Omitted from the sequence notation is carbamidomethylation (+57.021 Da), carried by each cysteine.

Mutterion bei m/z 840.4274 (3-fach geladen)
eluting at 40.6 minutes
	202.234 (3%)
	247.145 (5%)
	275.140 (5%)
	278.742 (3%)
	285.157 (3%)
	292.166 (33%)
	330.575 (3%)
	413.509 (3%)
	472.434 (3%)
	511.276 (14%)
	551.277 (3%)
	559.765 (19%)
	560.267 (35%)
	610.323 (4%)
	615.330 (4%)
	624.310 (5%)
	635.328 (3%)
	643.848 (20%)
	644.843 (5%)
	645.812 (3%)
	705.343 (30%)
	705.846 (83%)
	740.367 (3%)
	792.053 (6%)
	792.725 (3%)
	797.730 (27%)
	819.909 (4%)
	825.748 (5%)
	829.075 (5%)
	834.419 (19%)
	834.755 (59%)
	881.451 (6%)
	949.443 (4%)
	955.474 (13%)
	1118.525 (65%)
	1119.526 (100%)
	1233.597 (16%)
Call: IGNPLDRDTNHGPQNHEAHLRK, 60%
Precursor neutral mass: 2518.260 Da
Peak assignments: precursor-NH3+++ 834.755 | y11++ 643.848 | precursor-H2O+++ 834.419 | b11 1233.597 | y16++ 955.474 | b8 881.451 | y10++ 615.330 | y14++ 819.909 | b6 610.323 | b12++ 645.812 | y11-NH3++ 635.328 | b3 285.157

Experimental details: The origin of the sample is Mus musculus. Experimental condition: material: primary hepatocytes; genotype: liver-specific Cluh knockout. For digestion, trypsin was used. Setup: Q Exactive, HCD.